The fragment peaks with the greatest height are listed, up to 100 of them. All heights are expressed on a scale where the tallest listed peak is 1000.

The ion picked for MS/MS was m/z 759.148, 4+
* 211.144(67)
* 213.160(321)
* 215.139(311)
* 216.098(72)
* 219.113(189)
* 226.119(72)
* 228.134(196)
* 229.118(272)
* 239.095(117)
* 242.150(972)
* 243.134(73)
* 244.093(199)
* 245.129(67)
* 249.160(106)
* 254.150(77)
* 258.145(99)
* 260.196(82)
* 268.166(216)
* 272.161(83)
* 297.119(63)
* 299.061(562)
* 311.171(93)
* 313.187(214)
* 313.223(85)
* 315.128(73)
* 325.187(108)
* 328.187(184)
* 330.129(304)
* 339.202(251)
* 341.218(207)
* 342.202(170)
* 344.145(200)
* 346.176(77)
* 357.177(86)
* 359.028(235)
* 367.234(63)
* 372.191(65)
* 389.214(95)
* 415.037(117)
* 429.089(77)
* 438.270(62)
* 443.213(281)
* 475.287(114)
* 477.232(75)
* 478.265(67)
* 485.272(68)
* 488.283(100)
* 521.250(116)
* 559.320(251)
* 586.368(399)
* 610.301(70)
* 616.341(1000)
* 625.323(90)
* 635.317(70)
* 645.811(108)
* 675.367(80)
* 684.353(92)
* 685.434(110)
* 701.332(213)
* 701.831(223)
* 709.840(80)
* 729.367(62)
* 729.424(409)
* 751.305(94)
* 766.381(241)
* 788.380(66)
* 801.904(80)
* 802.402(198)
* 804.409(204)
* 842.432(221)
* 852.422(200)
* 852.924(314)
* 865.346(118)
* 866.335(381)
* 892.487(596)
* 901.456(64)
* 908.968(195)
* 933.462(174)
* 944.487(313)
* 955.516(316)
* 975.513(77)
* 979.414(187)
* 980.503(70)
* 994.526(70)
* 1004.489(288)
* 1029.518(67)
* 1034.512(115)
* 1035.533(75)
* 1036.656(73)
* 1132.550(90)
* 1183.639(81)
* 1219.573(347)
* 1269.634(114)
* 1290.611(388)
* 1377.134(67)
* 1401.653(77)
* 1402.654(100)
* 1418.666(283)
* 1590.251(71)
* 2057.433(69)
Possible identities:
* GALVDDIVYTVALTAIQASQAEEAEKAEK (99%)
Modified residues: none | Formula: C132H217N33O48 | Theoretical neutral mass: 3032.5554 Da | Explained intensity: 41% | Backbone bonds with an ion: 17 of 28 | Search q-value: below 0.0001 | From protein: Phosphate acetyltransferase (pta, B6EI60) | Species: Aliivibrio salmonicida | Neutral mass: 3032.563 Da
Fragment matches: 242.15 [b3] | 254.15 [internal TVA-H2O] | 258.15 [y2-H2O] | 272.16 [internal TVA] | 313.19 [internal AIQ] | 313.22 [a4] | 328.19 [internal LVD] | 330.13 [internal VDD] | 341.22 [b4] | 344.15 [internal DDI] | 443.21 [internal LVDD] | 475.29 [y4] | 610.30 [y11++] | 645.81 [y12++] | 675.37 [y6] | 684.35 [b7] | 701.33 [y13-NH3++] | 701.83 [y13-NH3++ M+1] | 709.84 [y13++] | 766.38 [y14++] | 801.90 [y15++] | 804.41 [y7] | 852.42 [y16++] | 852.92 [y16++ M+1] | 908.97 [y17++] | 933.46 [y8] | 944.49 [y18++] | 1004.49 [y9] | 1029.52 [b10-H2O] | 1035.53 [y20-H2O++] | 1132.55 [y10] | 1219.57 [y11] | 1290.61 [y12] | 1401.65 [y13-NH3] | 1402.65 [y13-NH3 M+1] | 1418.67 [y13]

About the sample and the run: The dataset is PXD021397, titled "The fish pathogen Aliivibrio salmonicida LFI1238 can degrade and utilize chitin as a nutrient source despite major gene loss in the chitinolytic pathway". Sample from Aliivibrio salmonicida LFI1238. Recorded for this sample: strain: LFI1238; medium: minimal medium with 1% beta-chitin as sole carbon source; time: mid-exponential phase. Enzyme: trypsin. Spectra from Q Exactive, fragmentation method HCD.